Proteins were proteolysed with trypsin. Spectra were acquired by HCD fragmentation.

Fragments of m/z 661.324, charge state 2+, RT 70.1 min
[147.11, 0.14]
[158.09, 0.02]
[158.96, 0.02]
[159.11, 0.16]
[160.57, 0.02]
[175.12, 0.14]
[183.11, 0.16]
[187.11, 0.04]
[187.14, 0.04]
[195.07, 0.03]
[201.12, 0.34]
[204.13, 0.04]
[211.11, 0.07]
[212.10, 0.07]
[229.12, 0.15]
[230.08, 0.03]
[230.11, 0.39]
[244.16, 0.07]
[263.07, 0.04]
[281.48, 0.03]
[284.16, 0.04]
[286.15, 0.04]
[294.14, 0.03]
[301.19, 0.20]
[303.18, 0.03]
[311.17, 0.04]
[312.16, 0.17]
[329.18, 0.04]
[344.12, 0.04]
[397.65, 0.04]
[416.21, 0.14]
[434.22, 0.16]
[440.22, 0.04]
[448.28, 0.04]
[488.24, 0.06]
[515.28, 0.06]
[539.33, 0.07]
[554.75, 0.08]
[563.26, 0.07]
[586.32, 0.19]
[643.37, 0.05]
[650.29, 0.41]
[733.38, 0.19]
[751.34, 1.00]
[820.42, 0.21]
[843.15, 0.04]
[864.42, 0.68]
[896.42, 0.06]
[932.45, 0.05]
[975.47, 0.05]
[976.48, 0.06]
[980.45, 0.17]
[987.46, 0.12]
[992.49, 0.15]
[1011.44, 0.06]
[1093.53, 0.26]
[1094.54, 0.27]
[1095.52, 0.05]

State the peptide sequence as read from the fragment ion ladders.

The 2+ precursor at m/z 661.324 corresponds to a neutral mass of 1320.633 Da.

y ladder, read from the C-terminal end, beginning with water plus a proton (19.018):
y1 175.12: +156.10 = R
y2 303.18: +128.06 = Q
y3 434.22: +131.04 = M
y4 563.26: +129.04 = E
y5 650.29: +87.03 = S
y6 751.34: +101.05 = T
y7 864.42: +113.08 = L/I
y8 992.49: +128.07 = Q
y9 1093.53: +101.04 = T
From: last y ion; to: whole peptide (MH+); difference: 228.11 = a gap that could be D + L/I, or E + V, or M + P

Putting the steps together: <gap 228.11>TQLTSEMQR. This is not a full sequence. L stands for leucine or isoleucine, which have the same mass.

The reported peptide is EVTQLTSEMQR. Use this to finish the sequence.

The gap of 228.11 is EV, calculated 228.111.
The peptide's calculated mass is 1320.634 Da.

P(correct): 0.99
Identified fragments: 158.09 = y1-17, 175.12 = y1, 201.12 = a2, 211.11 = b2-18, 212.10 = internal TQ-18, 229.12 = b2, 230.11 = internal TQ, 286.15 = y2-17, 303.18 = y2, 311.17 = internal VTQ-18, 312.16 = b3-18, 329.18 = internal VTQ, 434.22 = y3, 440.22 = b4-18, 563.26 = y4, 650.29 = y5, 751.34 = y6, 864.42 = y7, 992.49 = y8, 1093.53 = y9, 1094.54 = y9 isotope
Probably co-isolated: DGGNC[Carbamidomethyl]SFAVDGPK (2+, m/z 662.28): 147.11 = y1, 230.08 = b3, 244.16 = y2, 301.19 = y3, 344.12 = b4, 416.21 = y4, 515.28 = y5, 586.32 = y6, 733.38 = y7, 820.42 = y8, 980.45 = y9